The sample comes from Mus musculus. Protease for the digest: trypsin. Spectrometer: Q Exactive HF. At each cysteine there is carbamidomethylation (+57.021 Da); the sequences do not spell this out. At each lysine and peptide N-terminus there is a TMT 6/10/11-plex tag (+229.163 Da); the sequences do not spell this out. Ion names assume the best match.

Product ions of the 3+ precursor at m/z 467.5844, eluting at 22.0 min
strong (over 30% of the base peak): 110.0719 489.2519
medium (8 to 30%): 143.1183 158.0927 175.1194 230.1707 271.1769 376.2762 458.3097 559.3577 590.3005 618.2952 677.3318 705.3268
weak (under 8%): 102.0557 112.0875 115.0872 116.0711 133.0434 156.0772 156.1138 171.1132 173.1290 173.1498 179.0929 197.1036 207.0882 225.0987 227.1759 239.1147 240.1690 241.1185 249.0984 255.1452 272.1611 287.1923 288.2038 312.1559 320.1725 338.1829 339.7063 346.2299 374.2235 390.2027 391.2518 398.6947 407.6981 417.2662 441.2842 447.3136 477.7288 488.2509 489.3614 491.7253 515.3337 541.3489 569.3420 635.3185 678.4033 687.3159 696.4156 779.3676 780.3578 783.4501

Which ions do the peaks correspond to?
175.1194 y1
288.2038 y2
458.3097 y4
559.3577 y5
696.4156 y6
783.4501 y7
287.1923 b1
374.2235 b2
489.2519 b3
618.2952 b4
705.3268 b5
158.0927 y1-NH3
271.1769 y2-NH3
441.2842 y4-NH3
541.3489 y5-H2O
678.4033 y6-H2O
339.7063 y6-H2O++
687.3159 b5-H2O
491.7253 b8-H2O++
346.2299 a2
590.3005 a4
677.3318 a5
143.1183 internal GI-CO
171.1132 internal GI
197.1036 internal SH-CO
207.0882 internal SH-H2O
225.0987 internal SH
227.1759 internal IL
239.1147 internal HT
272.1611 internal TGI
102.0557 imm E
110.0719 imm H
112.0875 imm R-NH3
230.1707 intact tag

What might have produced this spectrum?
1. GSDESHTGILR, 0.99